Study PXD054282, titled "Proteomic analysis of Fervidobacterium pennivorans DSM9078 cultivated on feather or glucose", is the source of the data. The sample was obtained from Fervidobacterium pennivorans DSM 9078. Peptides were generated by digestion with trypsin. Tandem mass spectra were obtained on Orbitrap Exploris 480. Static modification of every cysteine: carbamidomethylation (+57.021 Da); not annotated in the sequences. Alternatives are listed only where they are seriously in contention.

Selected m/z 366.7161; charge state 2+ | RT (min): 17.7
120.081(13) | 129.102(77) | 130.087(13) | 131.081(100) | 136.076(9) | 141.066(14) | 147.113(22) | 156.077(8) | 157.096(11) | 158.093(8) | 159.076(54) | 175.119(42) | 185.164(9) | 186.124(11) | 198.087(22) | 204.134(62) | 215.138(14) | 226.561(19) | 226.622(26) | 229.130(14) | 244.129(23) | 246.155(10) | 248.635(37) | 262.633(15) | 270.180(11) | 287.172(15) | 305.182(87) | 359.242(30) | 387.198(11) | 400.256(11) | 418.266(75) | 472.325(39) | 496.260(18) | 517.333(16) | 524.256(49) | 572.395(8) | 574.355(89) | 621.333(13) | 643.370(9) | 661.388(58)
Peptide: ASGVLTGK (very high)
Formula: C31H57N9O11 | Calculated mass: 731.4178 Da | Bond coverage: 7 of 7 | Protein: Oxidoreductase, aryl-alcohol dehydrogenase like protein (Ferpe_1012, H9UC78) | Organism: Fervidobacterium pennivorans | Neutral mass: 731.418 Da | Residues whose order the peaks leave open: none
Ion assignments:
m/z 129.102: y_1-H2O
m/z 130.087: y_1-NH3
m/z 131.081: a_2
m/z 141.066: b_2-H2O
m/z 147.113: y_1
m/z 157.096: int GV
m/z 159.076: b_2
m/z 186.124: y_2-H2O
m/z 198.087: b_3-H2O
m/z 204.134: y_2
m/z 215.138: int LT
m/z 244.129: int SGV
m/z 270.180: int GVL
m/z 287.172: y_3-H2O
m/z 305.182: y_3
m/z 400.256: y_4-H2O
m/z 418.266: y_4
m/z 517.333: y_5
m/z 574.355: y_6
m/z 661.388: y_7